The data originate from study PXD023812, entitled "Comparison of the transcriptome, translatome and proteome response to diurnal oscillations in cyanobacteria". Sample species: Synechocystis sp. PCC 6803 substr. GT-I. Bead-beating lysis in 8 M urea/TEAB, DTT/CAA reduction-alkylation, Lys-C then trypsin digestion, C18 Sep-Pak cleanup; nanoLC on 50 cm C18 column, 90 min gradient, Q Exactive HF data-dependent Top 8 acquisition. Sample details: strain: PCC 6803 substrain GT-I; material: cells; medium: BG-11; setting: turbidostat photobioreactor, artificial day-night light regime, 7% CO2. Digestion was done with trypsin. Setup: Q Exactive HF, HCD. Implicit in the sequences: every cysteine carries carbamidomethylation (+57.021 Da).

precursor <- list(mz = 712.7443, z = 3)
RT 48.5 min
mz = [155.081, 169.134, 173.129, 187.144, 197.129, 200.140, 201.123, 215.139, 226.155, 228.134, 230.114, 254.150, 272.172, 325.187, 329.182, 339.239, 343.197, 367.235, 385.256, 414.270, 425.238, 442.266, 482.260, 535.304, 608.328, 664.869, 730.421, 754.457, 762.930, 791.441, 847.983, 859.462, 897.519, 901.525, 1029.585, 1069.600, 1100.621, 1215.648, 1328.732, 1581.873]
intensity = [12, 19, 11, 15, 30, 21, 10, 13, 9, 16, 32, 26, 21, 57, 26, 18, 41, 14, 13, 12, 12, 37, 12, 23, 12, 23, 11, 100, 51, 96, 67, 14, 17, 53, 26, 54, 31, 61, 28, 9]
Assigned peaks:
| m/z | ion |
|---|---|
| 272.172 | y2 |
| 385.256 | y3 |
| 754.457 | y7 |
| 901.525 | y8 |
| 1029.585 | y9 |
| 1100.621 | y10 |
| 1215.648 | y11 |
| 608.328 | y11²⁺ |
| 1328.732 | y12 |
| 664.869 | y12²⁺ |
| 762.930 | y14²⁺ |
| 1581.873 | y15 |
| 791.441 | y15²⁺ |
| 847.983 | y16²⁺ |
| 897.519 | y17²⁺ |
| 215.139 | b2 |
| 343.197 | b3 |
| 442.266 | b4 |
| 197.129 | b2-H2O |
| 325.187 | b3-H2O |
| 425.238 | b4-NH3 |
| 187.144 | a2 |
| 414.270 | a4 |
| 155.081 | int(GP) |
| 200.140 | int(QV-CO) |
| 228.134 | int(QV) |
| 230.114 | int(TQ) |
| 254.150 | int(GPV) |
| 329.182 | int(TQV) |
| 339.239 | int(KLP) |
| 367.235 | int(VIGP) |
Leading candidate: ITQVIGPVIDAQFPSGKLPR [0.99]
Molecular formula: C98H162N26O27
Error: +0.4 ppm
Matched intensity: 86%
Bond coverage: 13 of 19
Organism: Synechocystis sp.
Order not shown by the fragments: I1-T2, P7-V8, P14-K17, P19-R20